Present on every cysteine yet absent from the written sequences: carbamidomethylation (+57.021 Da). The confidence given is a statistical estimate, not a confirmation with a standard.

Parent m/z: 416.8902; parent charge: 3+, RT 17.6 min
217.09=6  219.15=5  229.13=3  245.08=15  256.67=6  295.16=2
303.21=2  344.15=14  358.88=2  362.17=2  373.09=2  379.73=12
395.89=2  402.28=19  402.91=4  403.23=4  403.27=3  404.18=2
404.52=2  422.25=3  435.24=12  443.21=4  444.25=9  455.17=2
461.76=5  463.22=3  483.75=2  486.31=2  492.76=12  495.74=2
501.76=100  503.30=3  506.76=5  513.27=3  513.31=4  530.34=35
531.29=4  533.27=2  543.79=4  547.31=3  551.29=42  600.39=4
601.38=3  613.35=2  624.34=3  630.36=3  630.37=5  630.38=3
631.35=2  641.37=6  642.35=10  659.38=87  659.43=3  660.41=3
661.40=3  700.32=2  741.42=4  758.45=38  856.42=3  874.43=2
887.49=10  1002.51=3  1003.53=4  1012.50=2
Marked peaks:
303.21	y2 +RK
402.28	y3 +V
530.34	y4 +Q
659.38	y5 +E
758.45	y6 +V
379.73	y6(2+)
887.49	y7 +E
444.25	y7(2+)
1002.51	y8 +D
501.76	y8(2+)
551.29	y9(2+) +V
362.17	b3 +FVD
513.31	y4-17
641.37	y5-18
642.35	y5-17
741.42	y6-17
435.24	y7-18(2+)
492.76	y8-18(2+)
219.15	a2
245.08	DE internal
344.15	VDE internal
443.21	VDEV internal
513.27	EQVR internal
Peptide: FVDEVEQVRK, 99%
PTMs: none
Chemical formula: C55H89N15O18
Monoisotopic mass: 1247.6510 Da
Bonds covered: 8 of 9

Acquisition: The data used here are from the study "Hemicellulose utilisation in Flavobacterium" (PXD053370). The analysed material came from Flavobacterium sp. F52. Experimental condition: material: whole cells; medium: minimal A medium with glucose. The peptides result from digestion with trypsin. Run on Orbitrap Fusion.